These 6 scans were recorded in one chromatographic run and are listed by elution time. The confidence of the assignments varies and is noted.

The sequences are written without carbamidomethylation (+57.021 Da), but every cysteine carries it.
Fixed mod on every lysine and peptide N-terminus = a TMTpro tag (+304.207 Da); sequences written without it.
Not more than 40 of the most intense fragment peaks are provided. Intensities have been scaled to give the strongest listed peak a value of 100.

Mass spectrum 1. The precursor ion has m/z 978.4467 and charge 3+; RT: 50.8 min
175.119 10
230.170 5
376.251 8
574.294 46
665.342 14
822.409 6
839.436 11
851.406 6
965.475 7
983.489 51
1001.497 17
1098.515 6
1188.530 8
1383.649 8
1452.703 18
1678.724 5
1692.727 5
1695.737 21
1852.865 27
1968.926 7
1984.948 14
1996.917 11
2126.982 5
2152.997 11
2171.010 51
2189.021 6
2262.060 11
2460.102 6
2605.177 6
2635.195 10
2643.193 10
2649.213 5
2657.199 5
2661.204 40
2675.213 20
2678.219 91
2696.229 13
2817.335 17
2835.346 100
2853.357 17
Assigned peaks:
175.119: y1+
574.294: y5+
376.251: b1+
665.342: b4+
851.406: b6+
1383.649: b11+
1852.865: b16+
1996.917: b18+
839.436: y8-H3PO4+
983.489: y10-H3PO4+
1098.515: y11-H3PO4+
1452.703: y15-H3PO4+
1984.948: y20-H3PO4+
2171.010: y22-H3PO4+
2460.102: y25-H3PO4+
2262.060: b21-H3PO4+
1968.926: a18+
Top candidate: ASSDGEGTMSRPASVDGSPVS(+79.97)PSTNR 90%
Chemical formula: C108[13C]7H191N34[15N]2O49PS; Cleavages seen: 8 of 25; Observed mass: 2932.318 Da

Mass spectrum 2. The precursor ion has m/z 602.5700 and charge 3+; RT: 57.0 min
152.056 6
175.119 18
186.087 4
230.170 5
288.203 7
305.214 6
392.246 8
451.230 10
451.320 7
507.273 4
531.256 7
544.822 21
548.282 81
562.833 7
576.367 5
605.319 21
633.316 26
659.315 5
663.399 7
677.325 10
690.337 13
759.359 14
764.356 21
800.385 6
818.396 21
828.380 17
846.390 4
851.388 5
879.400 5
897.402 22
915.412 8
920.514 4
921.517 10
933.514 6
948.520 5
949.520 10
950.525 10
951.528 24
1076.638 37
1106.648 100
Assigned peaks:
175.119: y1+
451.230: y3+
548.282: y4+
677.325: y5+
764.356: y6+
851.388: y7+
392.246: b1+
507.273: b2+
531.256: y4-NH3+
659.315: y5-H2O+
633.316: b4-H3PO4+
690.337: b5-H3PO4+
305.214: cleaved tag
Top candidate: SDS(+79.97)GGS(+79.97)SSEPFER 90%; alternatively SDS(+79.97)GGSS(+79.97)SEPFER 5%
Too few site-determining ions to place the modification firmly.
Chemical formula: C61[13C]7H107N17[15N]2O34P2; Cleavages seen: 8 of 12; Observed mass: 1804.688 Da

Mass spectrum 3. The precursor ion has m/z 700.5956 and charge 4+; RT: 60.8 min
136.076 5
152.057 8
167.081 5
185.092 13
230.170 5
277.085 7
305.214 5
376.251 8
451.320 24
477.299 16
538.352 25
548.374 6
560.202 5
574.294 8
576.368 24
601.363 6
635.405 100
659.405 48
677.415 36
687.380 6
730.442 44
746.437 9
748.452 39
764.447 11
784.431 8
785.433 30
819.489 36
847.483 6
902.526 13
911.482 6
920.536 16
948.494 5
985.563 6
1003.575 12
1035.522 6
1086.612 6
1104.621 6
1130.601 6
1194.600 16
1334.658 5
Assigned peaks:
451.320: y1+
538.352: y2+
635.405: y3+
764.447: y4+
911.482: y5+
1194.600: y8+
376.251: b1+
477.299: b2+
576.368: b3+
677.415: b4+
748.452: b5+
819.489: b6+
920.536: b7+
746.437: y4-H2O+
847.483: y5-CH4SO+
1130.601: y8-CH4SO+
1334.658: y10-H3PO4+
659.405: b4-H2O+
730.442: b5-H2O+
902.526: b7-H2O+
1003.575: b8-H2O+
1104.621: b9-H2O+
548.374: a3+
167.081: int(PS-H2O)
185.092: int(PS)
277.085: int(EM(+15.99))
560.202: int(PGEM(+15.99)E)
305.214: cleaved tag
Top candidate: ATVTAATTTTGSAS(+79.97)PGEM(+15.99)EPSK 80%; alternatively ATVTAATTTTGS(+79.97)ASPGEM(+15.99)EPSK 10%
Too few site-determining ions to place the modification firmly.
Observed mass: 2798.353 Da

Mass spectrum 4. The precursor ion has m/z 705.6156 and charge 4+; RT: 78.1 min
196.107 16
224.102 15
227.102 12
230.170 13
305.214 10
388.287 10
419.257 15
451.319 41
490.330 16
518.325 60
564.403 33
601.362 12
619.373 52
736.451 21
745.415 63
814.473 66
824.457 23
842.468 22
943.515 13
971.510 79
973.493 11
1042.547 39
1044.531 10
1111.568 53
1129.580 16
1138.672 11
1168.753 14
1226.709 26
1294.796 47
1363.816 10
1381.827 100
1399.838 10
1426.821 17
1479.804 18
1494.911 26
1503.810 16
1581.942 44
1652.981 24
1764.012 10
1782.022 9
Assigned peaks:
451.319: y1+
564.403: y2+
736.451: y4+
1168.753: y5+
1479.804: y8+
419.257: b2+
518.325: b3+
619.373: b4+
1294.796: y7-H3PO4+
1381.827: y8-H3PO4+
1494.911: y9-H3PO4+
1581.942: y10-H3PO4+
1652.981: y11-H3PO4+
1782.022: y12-H3PO4+
601.362: b4-H2O+
745.415: b6-H3PO4+
842.468: b7-H3PO4+
971.510: b8-H3PO4+
1042.547: b9-H3PO4+
1129.580: b10-H3PO4+
490.330: a3+
227.102: int(PE)
305.214: cleaved tag
Top candidate: GGVTGS(+79.97)PEASISGS(+79.97)KGDLK 90%; alternatively GGVTGS(+79.97)PEASIS(+79.97)GSKGDLK 5%
Too few site-determining ions to place the modification firmly.
Chemical formula: C96[13C]21H200N24[15N]6O44P2; Cleavages seen: 8 of 18; Observed mass: 2818.433 Da

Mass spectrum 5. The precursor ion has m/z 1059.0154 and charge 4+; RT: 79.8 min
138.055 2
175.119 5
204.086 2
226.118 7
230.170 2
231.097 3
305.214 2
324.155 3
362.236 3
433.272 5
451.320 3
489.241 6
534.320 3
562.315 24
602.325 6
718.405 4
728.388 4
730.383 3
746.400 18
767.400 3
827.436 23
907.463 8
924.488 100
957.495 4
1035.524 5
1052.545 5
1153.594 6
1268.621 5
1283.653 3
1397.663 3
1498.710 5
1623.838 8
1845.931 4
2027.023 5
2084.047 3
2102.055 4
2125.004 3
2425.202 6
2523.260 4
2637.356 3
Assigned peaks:
175.119: y1+
489.241: y4+
602.325: y5+
730.383: y6+
827.436: y7+
924.488: y8+
1052.545: y9+
1153.594: y10+
1268.621: y11+
1397.663: y12+
1498.710: y13+
362.236: b1+
433.272: b2+
562.315: b3+
746.400: b5+
957.495: b8+
1283.653: b11+
1623.838: b14+
907.463: y8-NH3+
1035.524: y9-NH3+
728.388: b5-H2O+
2125.004: b19-H2O+
2102.055: b20-H3PO4+
2425.202: b23-H3PO4+
2637.356: b25-H3PO4+
534.320: a3+
718.405: a5+
226.118: int(PQ)
231.097: int(TE)
324.155: int(PPE)
305.214: cleaved tag
Top candidate: GAEPSPGGTPQPSRPGS(+79.97)PTGPPEVITEDTQPPQLGQER 85%; alternatively GAEPSPGGTPQPSRPGSPT(+79.97)GPPEVITEDTQPPQLGQER 10%
Too few site-determining ions to place the modification firmly.
Chemical formula: C171[13C]7H284N49[15N]2O66P; Cleavages seen: 18 of 37; Observed mass: 4232.032 Da

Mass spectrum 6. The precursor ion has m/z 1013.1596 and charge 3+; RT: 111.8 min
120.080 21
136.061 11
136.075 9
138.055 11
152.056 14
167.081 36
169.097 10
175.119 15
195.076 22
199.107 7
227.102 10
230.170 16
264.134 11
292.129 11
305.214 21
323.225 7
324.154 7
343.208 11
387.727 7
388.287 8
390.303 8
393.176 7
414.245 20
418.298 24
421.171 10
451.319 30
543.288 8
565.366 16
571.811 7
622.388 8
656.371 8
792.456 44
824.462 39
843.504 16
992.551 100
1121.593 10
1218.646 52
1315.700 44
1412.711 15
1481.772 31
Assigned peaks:
175.119: y1+
343.208: y3+
414.245: y4+
543.288: y5+
656.371: y6+
824.462: y8+
992.551: y10+
1121.593: y11+
1218.646: y12+
1315.700: y13+
418.298: b1+
565.366: b2+
622.388: b3+
1481.772: y15-H3PO4+
792.456: b5-H3PO4+
390.303: a1+
169.097: int(PA)
199.107: int(TP)
227.102: int(PE)
324.154: int(PPE)
120.080: immonium F
305.214: cleaved tag
Top candidate: LFGTS(+79.97)PAAEVTPS(+79.97)PPEPAPALEAPAR 75%; alternatively LFGT(+79.97)SPAAEVTPS(+79.97)PPEPAPALEAPAR 10%; alternatively LFGTS(+79.97)PAAEVT(+79.97)PSPPEPAPALEAPAR 10%
Too few site-determining ions to place the modification firmly.
Observed mass: 3036.457 Da

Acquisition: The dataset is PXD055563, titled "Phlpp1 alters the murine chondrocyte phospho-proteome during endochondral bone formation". Origin (species): Mus musculus. Enzyme: trypsin. Acquisition instrument: Orbitrap Fusion Lumos.